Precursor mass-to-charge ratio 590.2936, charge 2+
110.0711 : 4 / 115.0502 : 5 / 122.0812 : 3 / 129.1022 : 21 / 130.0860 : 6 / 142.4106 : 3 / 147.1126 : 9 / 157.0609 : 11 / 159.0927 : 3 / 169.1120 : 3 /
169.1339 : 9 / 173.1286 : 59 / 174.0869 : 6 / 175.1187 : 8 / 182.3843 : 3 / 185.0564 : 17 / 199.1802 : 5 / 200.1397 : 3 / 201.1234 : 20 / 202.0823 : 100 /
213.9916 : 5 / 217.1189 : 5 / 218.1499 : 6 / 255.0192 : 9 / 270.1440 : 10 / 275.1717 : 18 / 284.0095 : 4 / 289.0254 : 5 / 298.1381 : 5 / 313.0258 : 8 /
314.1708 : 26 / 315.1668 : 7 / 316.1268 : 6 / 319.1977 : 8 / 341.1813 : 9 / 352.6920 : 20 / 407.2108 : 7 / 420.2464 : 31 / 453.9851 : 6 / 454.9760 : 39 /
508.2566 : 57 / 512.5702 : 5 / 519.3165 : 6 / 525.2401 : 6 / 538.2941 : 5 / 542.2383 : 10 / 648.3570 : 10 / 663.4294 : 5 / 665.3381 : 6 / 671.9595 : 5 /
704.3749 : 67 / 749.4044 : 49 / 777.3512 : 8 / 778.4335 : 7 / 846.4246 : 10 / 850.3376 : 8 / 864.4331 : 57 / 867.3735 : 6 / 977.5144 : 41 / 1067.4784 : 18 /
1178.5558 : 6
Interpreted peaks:
b2	202.0823
y8	864.4331
y7	749.4044
y9	977.5144
y4	420.2464
y1-H2O	129.1022
y2-NH3	201.1234
b2-NH3	185.0564
y8-H2O	846.4246
y6	648.3570
y1	147.1126
y3	319.1977
b3	315.1668
y5	519.3165
y1-NH3	130.0860
a2	174.0869
y2	218.1499
b3-NH3	298.1381
y2-H2O	200.1397
Proposed sequence: SNLDTEVTTAK with an M+1 precursor
Posterior probability: 90%
Not ruled out: nothing close
Elemental formula: C48H83N13O21; Bond coverage: 9 of 10; Species: Homo sapiens

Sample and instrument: Biological source: Homo sapiens. Digestion protease: trypsin. Ion dissociation was performed by HCD.